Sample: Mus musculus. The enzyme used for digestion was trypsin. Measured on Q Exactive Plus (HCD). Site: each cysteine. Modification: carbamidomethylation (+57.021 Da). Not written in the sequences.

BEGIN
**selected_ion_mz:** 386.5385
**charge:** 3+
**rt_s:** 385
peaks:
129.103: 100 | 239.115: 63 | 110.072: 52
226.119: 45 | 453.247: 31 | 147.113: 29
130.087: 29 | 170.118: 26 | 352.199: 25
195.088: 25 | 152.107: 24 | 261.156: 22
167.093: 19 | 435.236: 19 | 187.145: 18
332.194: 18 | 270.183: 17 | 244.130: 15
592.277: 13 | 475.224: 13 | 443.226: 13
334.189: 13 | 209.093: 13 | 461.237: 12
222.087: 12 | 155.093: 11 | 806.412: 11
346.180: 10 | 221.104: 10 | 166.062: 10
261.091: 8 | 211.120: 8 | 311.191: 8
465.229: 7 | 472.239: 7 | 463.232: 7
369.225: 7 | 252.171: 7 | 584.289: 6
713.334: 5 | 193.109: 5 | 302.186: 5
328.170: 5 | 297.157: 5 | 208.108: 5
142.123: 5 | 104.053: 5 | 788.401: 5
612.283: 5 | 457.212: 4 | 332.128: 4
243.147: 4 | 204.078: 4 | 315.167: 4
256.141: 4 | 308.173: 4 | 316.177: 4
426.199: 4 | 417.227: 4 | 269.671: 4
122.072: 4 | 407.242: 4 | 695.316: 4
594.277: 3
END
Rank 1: LTHK[hydroxyisobutyryl]MEANK
Est. probability: 90%
Modified residues: hydroxyisobutyrylation on K4; Chemical formula: C49H84N14O16S; Bond coverage: 7 of 8; From protein: Stathmin (Stmn1, P54227); Location: 101-109; Protein's organism: Mus musculus; Neutral mass: 1156.594 Da
Ions assigned: imm. M 104.05, imm. H 110.07, y1-H2O 129.10, y1-NH3 130.09, y1 147.11, a2 187.15, y2-H2O 243.15, y2-NH3 244.13, y2 261.16, y3-NH3 315.17, internal-MEA 332.13, y3 332.19, b3-H2O 334.19, b3 352.20, internal-THK[hydroxyisobutyryl]-H2O 435.24, y4-H2O 443.23, internal-THK[hydroxyisobutyryl] 453.25, internal-K[hydroxyisobutyryl]ME-H2O 457.21, y4 461.24, y7-H2O^2 463.23, y7^2 472.24, internal-K[hydroxyisobutyryl]ME 475.22, internal-THK[hydroxyisobutyryl]M 584.29, y5 592.28, internal-HK[hydroxyisobutyryl]ME 612.28, y6-H2O 788.40, y6 806.41